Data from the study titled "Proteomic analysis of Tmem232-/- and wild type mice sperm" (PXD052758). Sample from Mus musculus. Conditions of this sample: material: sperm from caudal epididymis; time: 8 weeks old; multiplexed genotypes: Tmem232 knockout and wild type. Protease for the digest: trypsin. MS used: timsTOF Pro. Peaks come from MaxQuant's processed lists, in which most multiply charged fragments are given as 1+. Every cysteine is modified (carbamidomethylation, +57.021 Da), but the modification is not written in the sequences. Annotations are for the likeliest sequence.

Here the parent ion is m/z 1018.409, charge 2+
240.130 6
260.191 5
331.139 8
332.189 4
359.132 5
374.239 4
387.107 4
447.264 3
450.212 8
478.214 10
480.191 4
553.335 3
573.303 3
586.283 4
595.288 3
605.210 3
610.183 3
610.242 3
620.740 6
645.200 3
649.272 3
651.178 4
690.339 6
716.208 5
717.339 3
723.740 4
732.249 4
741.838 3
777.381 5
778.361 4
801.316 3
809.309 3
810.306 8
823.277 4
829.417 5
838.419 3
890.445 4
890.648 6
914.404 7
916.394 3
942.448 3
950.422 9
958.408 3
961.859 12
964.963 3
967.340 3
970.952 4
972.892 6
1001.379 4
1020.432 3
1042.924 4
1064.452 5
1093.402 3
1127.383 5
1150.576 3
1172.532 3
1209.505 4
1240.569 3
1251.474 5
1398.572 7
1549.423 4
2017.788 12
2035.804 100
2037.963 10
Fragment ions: {"331.14": "b3", "374.24": "y3", "478.21": "b4", "586.28": "y5-NH3", "690.34": "y6", "777.38": "y7", "809.31": "b7", "961.86": "y17^2", "1064.45": "y10", "1127.38": "b10-NH3", "1209.51": "y11-H2O", "1398.57": "y13", "2035.80": "parent"}
Potential peptides:
1. LCGFCGNYDGDSSNDNLK [99%]
Modifications: only the fixed ones
Elemental formula: C82H122N24O33S2
Calculated monoisotopic mass: 2034.8048 Da
Cleavages seen: 9 of 17
Measured neutral mass: 2034.803 Da
Stretches of unproven order: C2-G3, G6-N7, D9-D11, S13-D15, N16-K18